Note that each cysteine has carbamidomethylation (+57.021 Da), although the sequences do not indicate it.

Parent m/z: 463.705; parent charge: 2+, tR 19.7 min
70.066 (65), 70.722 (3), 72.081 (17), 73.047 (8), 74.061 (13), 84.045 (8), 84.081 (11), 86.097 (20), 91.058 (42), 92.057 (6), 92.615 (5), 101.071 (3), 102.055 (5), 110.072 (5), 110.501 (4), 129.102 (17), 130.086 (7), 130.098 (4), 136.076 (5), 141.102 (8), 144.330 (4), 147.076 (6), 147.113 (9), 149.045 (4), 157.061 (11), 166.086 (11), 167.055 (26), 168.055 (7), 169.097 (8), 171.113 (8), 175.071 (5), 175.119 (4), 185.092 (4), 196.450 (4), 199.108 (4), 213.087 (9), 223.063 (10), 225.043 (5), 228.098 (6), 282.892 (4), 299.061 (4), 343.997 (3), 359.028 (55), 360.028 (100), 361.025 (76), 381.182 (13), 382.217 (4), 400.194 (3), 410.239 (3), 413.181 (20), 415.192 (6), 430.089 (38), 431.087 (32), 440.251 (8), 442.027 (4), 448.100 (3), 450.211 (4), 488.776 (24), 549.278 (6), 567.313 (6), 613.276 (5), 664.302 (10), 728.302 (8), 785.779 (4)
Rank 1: TPDYQM[Oxidation]R
Confidence: high, 99%
Could also be: nothing close
Mods: oxidation on M6 | Share of listed intensity explained: 21% | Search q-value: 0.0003 | Protein's organism: Sparus aurata
Explained peaks: 70.07 [immonium P], 74.06 [a1], 84.05 [immonium Q-NH3], 101.07 [immonium Q], 136.08 [immonium Y], 171.11 [a2], 175.12 [y1], 199.11 [b2], 381.18 [y6-CH4SO^2], 413.18 [y6^2], 450.21 [y3], 549.28 [y4-CH4SO], 613.28 [y4], 664.30 [y5-CH4SO], 728.30 [y5]

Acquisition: Organism of origin: Sparus aurata. Experimental condition: material: skin mucus; treatment: hypoxia. Proteins were proteolysed with trypsin. Mass spectrometer: Q Exactive.